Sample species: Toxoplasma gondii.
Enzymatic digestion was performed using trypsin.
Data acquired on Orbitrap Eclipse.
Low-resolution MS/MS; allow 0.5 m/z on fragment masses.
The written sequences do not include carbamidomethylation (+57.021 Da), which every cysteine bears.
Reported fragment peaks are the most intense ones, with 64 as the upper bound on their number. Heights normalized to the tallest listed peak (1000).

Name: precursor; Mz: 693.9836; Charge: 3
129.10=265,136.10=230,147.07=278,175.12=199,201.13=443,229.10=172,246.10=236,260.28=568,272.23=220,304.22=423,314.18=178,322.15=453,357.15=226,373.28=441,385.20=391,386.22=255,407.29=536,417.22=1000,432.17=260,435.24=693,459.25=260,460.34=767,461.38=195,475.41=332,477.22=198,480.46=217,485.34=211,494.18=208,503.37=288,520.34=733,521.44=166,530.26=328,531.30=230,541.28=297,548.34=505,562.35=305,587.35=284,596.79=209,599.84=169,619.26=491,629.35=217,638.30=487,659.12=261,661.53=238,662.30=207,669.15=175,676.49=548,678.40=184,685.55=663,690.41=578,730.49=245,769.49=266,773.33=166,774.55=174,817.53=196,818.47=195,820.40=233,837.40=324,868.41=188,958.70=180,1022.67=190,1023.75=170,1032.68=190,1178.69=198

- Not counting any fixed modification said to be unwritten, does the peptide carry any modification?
  Yes, this peptide carries oxidation on M14.

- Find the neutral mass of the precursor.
  First m/z − 1.00728, then × 3: 2078.929 Da.

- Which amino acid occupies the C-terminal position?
  Arginine (R)

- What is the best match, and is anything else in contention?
  DLQADQTGSAAGQM[+15.9949]AGSQTAR, 99%

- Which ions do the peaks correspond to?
  y7 at 690.41; y6 at 619.26; a2 at 201.13; y4 at 475.41; y8 at 837.40; y5 at 562.35; y16 2+ at 769.49; y2 at 246.10; y8-NH3 at 820.40; b3 at 357.15; b10-H2O 2+ at 485.34; b10 2+ at 494.18; y1 at 175.12

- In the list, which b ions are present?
  b3 and b10.

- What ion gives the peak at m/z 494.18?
  At m/z 494.18 the ion is b10 2+, which denotes the first 10 residues (DLQADQTGSA), charge 2+.

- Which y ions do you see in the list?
  y1, y2, y4, y5, y6, y7, y8 and y16.

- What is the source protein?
  Uncharacterized protein (TGME49_243200, A0A125YT41), residues 635 to 655.